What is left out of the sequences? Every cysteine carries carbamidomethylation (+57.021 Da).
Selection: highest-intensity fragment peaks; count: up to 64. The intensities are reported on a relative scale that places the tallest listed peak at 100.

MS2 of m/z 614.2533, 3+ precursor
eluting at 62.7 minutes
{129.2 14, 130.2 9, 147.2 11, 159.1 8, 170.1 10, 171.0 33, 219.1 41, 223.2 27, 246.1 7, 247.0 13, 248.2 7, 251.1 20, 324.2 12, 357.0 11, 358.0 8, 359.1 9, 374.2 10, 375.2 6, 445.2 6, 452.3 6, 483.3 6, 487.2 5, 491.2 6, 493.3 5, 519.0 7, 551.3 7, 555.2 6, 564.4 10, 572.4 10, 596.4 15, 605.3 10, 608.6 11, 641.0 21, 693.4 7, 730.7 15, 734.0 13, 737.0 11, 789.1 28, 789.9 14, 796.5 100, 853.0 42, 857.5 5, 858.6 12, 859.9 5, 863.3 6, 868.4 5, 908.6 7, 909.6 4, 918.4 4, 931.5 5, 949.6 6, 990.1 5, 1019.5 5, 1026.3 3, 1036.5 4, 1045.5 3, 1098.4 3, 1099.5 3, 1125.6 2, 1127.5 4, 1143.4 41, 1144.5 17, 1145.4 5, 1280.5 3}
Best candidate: DMQWHPDGCYTMATK (confidence 99%)
Mods: only the fixed ones
Precursor error: +0.1 ppm
Source protein: Crystallin, beta B1,-like 2 (crybb1l2, A7E2K5)
Protein positions: 207-221
Measured neutral mass: 1839.738 Da
Order not fixed by the main ion series: P6-D7, G8-C9, T11-T14
Ion assignments: 219.1 (a2), 1143.4 (y10), 789.1 (y13-H2O^2 or b13-NH3^2), 641.0 (y11^2), 1144.5 (y10 iso1), 734.0 (y12^2), 247.0 (b2), 147.2 (y1), 357.0 (b3-H2O), 608.6 (precursor-H2O^3), 564.4 (b9^2), 572.4 (y10^2), 159.1 (imm(W)), 551.3 (y5), 555.2 (b9-H2O^2), 863.3 (y14^2), 931.5 (y8), 1127.5 (b9), 1280.5 (y11)

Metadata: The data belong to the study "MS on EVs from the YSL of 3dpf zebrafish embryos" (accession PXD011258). Taxonomy: Danio rerio. Proteins were cut into peptides with trypsin. Tandem mass spectra were obtained on LTQ Orbitrap by means of HCD fragmentation. Low-resolution MS/MS; allow 0.5 m/z on fragment masses.